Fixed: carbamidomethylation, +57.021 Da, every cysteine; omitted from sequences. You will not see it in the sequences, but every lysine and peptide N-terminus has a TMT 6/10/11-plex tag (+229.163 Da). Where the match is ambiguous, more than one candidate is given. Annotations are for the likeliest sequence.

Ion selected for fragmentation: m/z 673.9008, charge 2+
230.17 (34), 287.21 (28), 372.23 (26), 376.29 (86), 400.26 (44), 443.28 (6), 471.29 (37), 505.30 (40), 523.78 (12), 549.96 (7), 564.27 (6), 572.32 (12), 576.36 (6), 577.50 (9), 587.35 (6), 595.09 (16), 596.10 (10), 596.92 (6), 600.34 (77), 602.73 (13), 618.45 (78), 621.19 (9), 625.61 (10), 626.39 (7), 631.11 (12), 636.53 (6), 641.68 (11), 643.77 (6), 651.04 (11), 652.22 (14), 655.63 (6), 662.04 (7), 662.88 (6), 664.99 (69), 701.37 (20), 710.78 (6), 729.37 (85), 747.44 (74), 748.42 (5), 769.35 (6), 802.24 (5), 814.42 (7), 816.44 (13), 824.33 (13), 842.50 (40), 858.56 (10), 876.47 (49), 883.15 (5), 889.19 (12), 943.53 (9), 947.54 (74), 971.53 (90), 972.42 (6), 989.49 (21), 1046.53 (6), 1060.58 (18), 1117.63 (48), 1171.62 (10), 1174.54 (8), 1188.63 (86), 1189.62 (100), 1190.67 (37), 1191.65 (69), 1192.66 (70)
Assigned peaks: 971.53 [b7], 376.29 [y1], 729.37 [b5], 618.45 [y3], 600.34 [b4], 947.54 [y6], 747.44 [y4], 664.99 [p-H2O 2+], 876.47 [y5], 400.26 [b2], 842.50 [b6], 505.30 [y2], 471.29 [b3], 287.21 [b1], 372.23 [a2], 701.37 [a5], 1060.58 [y7], 572.32 [a4], 858.56 [y5-H2O], 943.53 [a7], 814.42 [a6], 443.28 [a3], 972.42 [b7 13C], 748.42 [y4 13C]
Top candidate: GLAEELEK
Confidence: 99%
Next best: n/a
Backbone bonds with an ion: 7 of 7
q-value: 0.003
Source protein: Anamorsin (CIAPIN1, Q6FI81)
Location: 252-259
Order not fixed by the main ion series: none

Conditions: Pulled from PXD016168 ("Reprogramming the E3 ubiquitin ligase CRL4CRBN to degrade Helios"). The sample material stems from Homo sapiens. The sample: run type: fraction series; strain: Jurkat; material: cells; health: T-cell acute lymphoblastic leukemia cell line; time: 4 hours; tmt channels: vehicle (DMSO) x3, ALV1 1 µM, ALV2 1 µM; fraction: 1. For digestion, trypsin was used. MS/MS on Orbitrap Fusion Lumos, fragmentation by CID. Fragment m/z values are accurate only to about 0.5.